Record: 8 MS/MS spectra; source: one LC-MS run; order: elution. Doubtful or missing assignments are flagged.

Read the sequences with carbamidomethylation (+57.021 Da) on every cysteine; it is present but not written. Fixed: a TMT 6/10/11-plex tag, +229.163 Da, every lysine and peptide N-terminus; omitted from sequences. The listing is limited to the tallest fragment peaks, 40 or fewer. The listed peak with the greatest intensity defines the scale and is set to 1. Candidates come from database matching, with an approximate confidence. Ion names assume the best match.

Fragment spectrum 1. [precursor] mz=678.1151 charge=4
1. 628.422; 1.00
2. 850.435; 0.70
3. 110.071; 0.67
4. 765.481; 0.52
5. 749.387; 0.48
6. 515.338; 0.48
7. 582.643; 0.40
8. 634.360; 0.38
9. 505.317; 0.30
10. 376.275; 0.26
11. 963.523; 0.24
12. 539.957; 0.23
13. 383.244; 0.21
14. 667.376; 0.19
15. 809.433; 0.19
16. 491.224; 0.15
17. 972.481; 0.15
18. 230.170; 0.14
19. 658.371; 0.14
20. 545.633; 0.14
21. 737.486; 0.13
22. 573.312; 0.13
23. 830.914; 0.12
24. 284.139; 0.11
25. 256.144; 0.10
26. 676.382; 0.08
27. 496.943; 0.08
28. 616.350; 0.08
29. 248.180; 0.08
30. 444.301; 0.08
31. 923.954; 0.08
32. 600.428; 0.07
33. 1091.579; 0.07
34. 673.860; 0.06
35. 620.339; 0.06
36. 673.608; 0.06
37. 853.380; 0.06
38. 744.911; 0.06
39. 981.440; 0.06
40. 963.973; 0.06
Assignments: 376.275 y1 | 505.317 y2 | 634.360 y3 | 749.387 y4 | 850.435 y5 | 963.523 y6 | 1091.579 y7 | 830.914 y12 2+ | 923.954 y13 2+ | 972.481 y14 2+ | 444.301 b2 | 515.338 b3 | 628.422 b4 | 765.481 b5 | 383.244 b5 2+ | 676.382 b10 2+ | 744.911 b11 2+ | 496.943 b11 3+ | 809.433 b12 2+ | 539.957 b12 3+ | 582.643 b13 3+ | 620.339 b14 3+ | 616.350 y3-H2O | 963.973 y14-NH3 2+ | 667.376 b10-H2O 2+ | 600.428 a4 | 737.486 a5 | 673.608 precursor-NH3 4+ | 256.144 internal PW-CO | 284.139 internal PW | 110.071 imm(H) | 230.170 cleaved tag | 673.860 precursor-NH3 4+ M+1
Best candidate: TLAIHPWTTTHEQLTDEEK at M+1
ID confidence: 99%
Also possible: none
Modifications: only the fixed ones
Measured neutral mass: 2708.431 Da (M+1 peak)

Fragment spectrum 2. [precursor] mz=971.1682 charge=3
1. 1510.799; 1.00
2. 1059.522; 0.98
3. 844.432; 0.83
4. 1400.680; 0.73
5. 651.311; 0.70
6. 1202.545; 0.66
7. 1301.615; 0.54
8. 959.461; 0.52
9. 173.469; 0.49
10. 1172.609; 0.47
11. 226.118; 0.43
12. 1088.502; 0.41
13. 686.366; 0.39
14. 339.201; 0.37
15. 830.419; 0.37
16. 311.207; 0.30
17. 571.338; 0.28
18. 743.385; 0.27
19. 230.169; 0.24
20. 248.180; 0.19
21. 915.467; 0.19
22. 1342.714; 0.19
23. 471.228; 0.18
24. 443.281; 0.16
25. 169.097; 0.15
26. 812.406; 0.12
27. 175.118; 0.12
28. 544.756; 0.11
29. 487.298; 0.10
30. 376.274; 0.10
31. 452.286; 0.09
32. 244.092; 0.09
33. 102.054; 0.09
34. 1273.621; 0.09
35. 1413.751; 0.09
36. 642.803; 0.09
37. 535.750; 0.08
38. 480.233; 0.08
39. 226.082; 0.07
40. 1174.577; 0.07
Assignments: 175.118 y1 | 487.298 y4 | 844.432 y7 | 915.467 y8 | 1059.522 y10 | 1172.609 y11 | 1342.714 y13 | 1413.751 y14 | 1510.799 y15 | 443.281 b2 | 571.338 b3 | 686.366 b4 | 743.385 b5 | 830.419 b6 | 959.461 b7 | 1088.502 b8 | 1202.545 b9 | 1301.615 b10 | 1400.680 b11 | 812.406 b6-H2O | 1273.621 a10 | 169.097 internal PA | 226.118 internal PAG | 244.092 internal QD | 339.201 internal PAGL | 452.286 internal PAGLI | 471.228 internal PMEL | 102.054 imm(E) | 230.169 cleaved tag
Best candidate: NVQDGSEENVVPAGLISGAPMELQAR at M+1
ID confidence: 99%
Also possible: none
Modifications: only the fixed ones
Measured neutral mass: 2910.483 Da (M+1 peak)

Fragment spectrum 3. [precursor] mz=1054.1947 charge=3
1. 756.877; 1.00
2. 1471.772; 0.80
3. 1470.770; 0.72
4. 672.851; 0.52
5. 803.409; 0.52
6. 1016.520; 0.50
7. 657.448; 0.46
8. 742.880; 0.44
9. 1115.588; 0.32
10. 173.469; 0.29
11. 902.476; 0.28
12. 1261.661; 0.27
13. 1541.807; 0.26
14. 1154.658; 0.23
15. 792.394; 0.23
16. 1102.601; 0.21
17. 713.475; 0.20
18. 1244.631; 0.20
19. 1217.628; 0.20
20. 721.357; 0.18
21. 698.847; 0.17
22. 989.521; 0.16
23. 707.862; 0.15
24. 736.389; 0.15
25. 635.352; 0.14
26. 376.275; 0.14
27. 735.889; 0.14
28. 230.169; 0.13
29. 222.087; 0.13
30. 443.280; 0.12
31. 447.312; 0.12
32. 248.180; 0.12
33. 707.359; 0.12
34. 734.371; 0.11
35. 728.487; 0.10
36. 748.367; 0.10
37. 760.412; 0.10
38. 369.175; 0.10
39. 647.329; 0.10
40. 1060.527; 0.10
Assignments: 635.352 y5 | 736.389 y6 | 1154.658 b8 | 1470.770 b11-NH3 | 735.889 b11-NH3 2+ | 1060.527 b17-H2O 2+ | 230.169 cleaved tag | 1471.772 b11-NH3 M+1
Best candidate: VIINRDDVDFAFASETDGTQTFELAR at M+1
ID confidence: 55%
Also possible: none
Measured neutral mass: 3159.562 Da (M+1 peak)

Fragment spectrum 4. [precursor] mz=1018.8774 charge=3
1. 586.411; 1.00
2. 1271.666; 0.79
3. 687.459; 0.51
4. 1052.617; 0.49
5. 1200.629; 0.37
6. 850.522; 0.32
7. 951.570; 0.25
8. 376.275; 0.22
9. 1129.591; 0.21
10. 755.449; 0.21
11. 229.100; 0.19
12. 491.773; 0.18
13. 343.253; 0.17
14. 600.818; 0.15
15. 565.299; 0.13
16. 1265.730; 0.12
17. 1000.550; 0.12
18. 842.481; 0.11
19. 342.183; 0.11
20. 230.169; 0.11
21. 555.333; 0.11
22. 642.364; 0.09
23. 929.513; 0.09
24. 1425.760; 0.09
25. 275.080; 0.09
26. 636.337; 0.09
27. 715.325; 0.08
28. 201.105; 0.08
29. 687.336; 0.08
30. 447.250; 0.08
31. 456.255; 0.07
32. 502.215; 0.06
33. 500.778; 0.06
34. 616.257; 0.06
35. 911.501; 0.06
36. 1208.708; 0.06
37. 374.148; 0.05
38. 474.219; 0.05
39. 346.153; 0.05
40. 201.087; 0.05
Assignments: 376.275 y1 | 586.411 y3 | 687.459 y4 | 850.522 y5 | 951.570 y6 | 1052.617 y7 | 1208.708 y9 | 1265.730 y10 | 1425.760 y11 | 343.253 b1 | 555.333 b3 | 642.364 b4 | 755.449 b5 | 842.481 b6 | 929.513 b7 | 1000.550 b8 | 1129.591 b9 | 1200.629 b10 | 1271.666 b11 | 911.501 b7-H2O | 201.087 internal AE | 275.080 internal CGG | 374.148 internal CGGV | 230.169 cleaved tag
Best candidate: IPDSISSAEAAPM[+15.9949]LCGGVTTYTPLK at M+1
ID confidence: 90%
Also possible: none
Modifications: oxidation on M13
Measured neutral mass: 3053.610 Da (M+1 peak)

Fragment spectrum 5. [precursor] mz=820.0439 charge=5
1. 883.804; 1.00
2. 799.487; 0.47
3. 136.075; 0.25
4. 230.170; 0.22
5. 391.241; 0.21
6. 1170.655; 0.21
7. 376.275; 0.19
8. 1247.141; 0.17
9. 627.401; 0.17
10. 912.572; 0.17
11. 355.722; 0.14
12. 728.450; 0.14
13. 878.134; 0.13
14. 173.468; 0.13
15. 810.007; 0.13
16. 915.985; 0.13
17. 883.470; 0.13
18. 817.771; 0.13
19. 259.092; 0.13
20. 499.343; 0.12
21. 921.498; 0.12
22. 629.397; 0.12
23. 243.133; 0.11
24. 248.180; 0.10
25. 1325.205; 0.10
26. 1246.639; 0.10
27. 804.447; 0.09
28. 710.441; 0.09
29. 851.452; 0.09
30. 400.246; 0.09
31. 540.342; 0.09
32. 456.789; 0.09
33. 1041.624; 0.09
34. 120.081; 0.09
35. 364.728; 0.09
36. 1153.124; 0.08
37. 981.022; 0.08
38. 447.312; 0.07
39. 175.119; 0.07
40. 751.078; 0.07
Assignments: 376.275 y1 | 447.312 y2 | 810.007 y8 2+ | 540.342 y8 3+ | 751.078 y13 3+ | 817.771 y15 3+ | 851.452 y16 3+ | 1325.205 y17 2+ | 883.804 y17 3+ | 921.498 y18 3+ | 499.343 b3 | 627.401 b4 | 728.450 b5 | 799.487 b6 | 912.572 b7 | 1170.655 b9 | 710.441 b5-H2O | 243.133 internal LE | 259.092 internal EE | 136.075 imm(Y) | 230.170 cleaved tag
Best candidate: GVLQTALEEYLPTAEMQEEDKKQEEAAK at M+1
ID confidence: 99%
Also possible: none
Modifications: only the fixed ones
Measured neutral mass: 4095.183 Da (M+1 peak)

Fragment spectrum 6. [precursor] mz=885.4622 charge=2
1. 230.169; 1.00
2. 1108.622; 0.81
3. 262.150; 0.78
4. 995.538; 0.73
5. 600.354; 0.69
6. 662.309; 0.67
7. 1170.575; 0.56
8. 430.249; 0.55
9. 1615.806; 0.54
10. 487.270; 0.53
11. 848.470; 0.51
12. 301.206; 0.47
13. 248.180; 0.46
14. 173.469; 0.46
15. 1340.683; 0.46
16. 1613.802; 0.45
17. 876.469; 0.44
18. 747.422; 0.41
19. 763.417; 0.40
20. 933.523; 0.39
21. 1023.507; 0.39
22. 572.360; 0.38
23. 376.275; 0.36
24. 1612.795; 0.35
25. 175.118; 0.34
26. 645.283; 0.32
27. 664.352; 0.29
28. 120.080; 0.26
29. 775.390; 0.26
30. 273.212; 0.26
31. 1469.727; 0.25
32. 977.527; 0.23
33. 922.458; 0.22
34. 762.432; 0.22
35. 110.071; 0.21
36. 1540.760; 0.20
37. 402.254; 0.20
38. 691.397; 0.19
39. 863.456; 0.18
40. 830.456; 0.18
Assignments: 175.118 y1 | 262.150 y2 | 662.309 y6 | 775.390 y7 | 922.458 y8 | 1023.507 y9 | 1170.575 y10 | 1340.683 y12 | 1469.727 y13 | 301.206 b1 | 430.249 b2 | 487.270 b3 | 600.354 b4 | 747.422 b5 | 848.470 b6 | 995.538 b7 | 1108.622 b8 | 645.283 y6-NH3 | 830.456 b6-H2O | 977.527 b7-H2O | 273.212 a1 | 402.254 a2 | 572.360 a4 | 120.080 imm(F) | 230.169 cleaved tag
Best candidate: AEGIFTFLPSSQ[+0.9840]SR
ID confidence: 95%
Also possible: none
Modifications: deamidation on Q12
Measured neutral mass: 1768.910 Da

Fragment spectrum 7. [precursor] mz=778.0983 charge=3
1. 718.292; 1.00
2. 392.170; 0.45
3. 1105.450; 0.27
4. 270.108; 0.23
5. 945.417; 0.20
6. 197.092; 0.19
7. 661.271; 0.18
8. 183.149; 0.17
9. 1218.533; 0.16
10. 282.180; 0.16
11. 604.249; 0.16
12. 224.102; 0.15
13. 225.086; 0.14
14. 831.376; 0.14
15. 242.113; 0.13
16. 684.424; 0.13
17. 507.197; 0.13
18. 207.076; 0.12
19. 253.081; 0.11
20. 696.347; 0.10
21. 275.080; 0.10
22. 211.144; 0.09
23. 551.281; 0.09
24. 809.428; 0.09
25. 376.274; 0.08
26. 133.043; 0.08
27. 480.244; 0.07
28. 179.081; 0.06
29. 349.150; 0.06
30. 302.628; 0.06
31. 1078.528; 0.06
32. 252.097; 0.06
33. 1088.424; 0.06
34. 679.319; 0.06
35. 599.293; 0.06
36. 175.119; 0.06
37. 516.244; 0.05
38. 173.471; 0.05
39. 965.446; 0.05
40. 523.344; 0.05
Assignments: 376.274 y1
Best candidate: VLFIASNDAFVM[+15.9949]SAWGK at M+2
ID confidence: 45%
Also possible: GQDEALKAVADAVRM[+15.9949]QR (20%)
The evidence is split between these peptides.
Measured neutral mass: 2331.273 Da (M+2 peak)

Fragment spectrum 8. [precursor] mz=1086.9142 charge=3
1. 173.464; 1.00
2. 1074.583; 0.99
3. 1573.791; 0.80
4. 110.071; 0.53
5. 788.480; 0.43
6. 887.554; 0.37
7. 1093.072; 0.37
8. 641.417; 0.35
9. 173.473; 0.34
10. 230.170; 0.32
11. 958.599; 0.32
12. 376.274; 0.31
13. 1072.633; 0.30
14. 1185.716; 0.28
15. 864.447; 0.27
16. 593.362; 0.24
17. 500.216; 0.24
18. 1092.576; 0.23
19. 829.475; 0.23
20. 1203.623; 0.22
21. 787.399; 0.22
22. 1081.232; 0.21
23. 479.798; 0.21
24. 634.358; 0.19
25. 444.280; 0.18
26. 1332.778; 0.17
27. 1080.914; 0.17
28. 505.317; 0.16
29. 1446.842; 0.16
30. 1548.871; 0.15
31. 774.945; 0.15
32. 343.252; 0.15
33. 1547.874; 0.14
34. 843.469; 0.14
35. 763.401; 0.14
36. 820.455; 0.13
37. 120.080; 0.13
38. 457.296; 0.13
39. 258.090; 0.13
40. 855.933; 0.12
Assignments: 376.274 y1 | 505.317 y2 | 634.358 y3 | 763.401 y4 | 864.447 y5 | 1074.583 y7 | 1203.623 y8 | 1573.791 y11 | 787.399 y11 2+ | 855.933 y12 2+ | 343.252 b1 | 457.296 b2 | 641.417 b4 | 788.480 b5 | 887.554 b6 | 958.599 b7 | 1072.633 b8 | 1185.716 b9 | 1332.778 b10 | 1547.874 b12 | 1092.576 b17 2+ | 258.090 internal PC | 500.216 internal PCLE | 110.071 imm(H) | 120.080 imm(F) | 230.170 cleaved tag | 1093.072 b17 2+ M+1 | 1548.871 b12 M+1
Best candidate: LNLAFVANLFNTHPCLEPITEEEK at M+1
ID confidence: 98%
Also possible: none
Modifications: only the fixed ones
Measured neutral mass: 3257.721 Da (M+1 peak)

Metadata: The sample material stems from Thermochaetoides thermophila. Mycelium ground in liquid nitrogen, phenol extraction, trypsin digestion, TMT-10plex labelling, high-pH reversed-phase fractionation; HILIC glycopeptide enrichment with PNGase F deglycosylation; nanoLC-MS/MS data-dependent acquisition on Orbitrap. Recorded for this sample: strain: CGMCC 3.17990; material: mycelium; medium: CCM medium; time: 3 days growth; temperature: 30, 50 and 55 °C mixed in one TMT set; fraction: 12. Cleaved with trypsin. Acquisition: HCD on Q Exactive Plus.